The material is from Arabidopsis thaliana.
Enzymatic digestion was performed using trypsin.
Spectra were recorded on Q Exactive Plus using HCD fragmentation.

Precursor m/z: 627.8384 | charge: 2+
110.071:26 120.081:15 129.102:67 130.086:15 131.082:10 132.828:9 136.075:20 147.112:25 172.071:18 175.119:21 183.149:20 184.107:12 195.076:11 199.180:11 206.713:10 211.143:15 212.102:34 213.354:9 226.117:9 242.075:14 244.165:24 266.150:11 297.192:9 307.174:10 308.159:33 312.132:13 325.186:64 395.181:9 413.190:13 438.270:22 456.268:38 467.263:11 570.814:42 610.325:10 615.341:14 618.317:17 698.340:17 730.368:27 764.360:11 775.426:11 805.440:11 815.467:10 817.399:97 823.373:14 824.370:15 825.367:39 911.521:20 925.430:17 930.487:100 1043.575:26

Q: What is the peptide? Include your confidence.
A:
* NPLLSDEK[GG]PK (confidence 99%)

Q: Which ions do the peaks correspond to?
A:
* 129.102 = y1-18
* 130.086 = y1-17
* 147.112 = y1
* 183.149 = internal PL-28
* 184.107 = a2
* 195.076 = b2-17
* 211.143 = internal PL
* 212.102 = b2
* 244.165 = y2
* 297.192 = a3
* 307.174 = b3-18
* 308.159 = b3-17
* 325.186 = b3
* 438.270 = b4
* 570.814 = y9^2+
* 615.341 = y4
* 730.368 = y5
* 817.399 = y6
* 930.487 = y7
* 1043.575 = y8